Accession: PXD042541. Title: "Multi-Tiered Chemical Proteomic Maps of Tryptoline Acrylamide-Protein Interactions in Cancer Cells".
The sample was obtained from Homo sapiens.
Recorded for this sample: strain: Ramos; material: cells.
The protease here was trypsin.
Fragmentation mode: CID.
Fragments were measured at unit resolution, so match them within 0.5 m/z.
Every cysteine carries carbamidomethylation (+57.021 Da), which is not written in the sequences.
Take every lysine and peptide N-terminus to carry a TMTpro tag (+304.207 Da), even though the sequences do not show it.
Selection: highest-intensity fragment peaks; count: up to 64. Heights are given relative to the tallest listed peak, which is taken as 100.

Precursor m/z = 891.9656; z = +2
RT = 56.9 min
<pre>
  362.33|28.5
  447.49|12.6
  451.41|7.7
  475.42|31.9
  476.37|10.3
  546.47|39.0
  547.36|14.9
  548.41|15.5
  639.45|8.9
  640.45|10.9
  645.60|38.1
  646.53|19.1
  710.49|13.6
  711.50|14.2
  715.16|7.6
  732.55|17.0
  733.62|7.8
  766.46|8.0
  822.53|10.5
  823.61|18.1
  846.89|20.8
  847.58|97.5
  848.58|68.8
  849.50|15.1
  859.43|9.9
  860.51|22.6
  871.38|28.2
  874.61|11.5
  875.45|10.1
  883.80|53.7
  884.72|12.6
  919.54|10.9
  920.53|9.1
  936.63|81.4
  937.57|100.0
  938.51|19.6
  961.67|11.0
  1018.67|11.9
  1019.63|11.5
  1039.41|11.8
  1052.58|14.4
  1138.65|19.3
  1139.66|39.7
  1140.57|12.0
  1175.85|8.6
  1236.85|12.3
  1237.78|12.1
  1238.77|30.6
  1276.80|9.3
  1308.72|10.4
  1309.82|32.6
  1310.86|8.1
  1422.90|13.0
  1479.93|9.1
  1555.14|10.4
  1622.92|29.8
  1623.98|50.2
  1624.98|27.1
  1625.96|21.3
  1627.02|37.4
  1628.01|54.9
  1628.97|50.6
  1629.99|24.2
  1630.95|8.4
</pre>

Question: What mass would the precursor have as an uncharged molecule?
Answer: 1781.917 Da, i.e. (m/z − 1.00728) × 2.

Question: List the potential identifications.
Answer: GLAVSDNGPCLGYR
How sure: firm

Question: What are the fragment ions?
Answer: 362.33 = b1 | 447.49 = a2 | 475.42 = b2 | 476.37 = b2 isotope | 546.47 = b3 | 547.36 = b3 isotope | 645.60 = b4 | 646.53 = b4 isotope | 711.50 = y13^2+ | 732.55 = b5 | 733.62 = b5 isotope | 822.53 = y7 | 847.58 = b6 | 848.58 = b6 isotope | 919.54 = y8-17 | 936.63 = y8 | 961.67 = b7 | 1018.67 = b8 | 1138.65 = y10 | 1308.72 = y12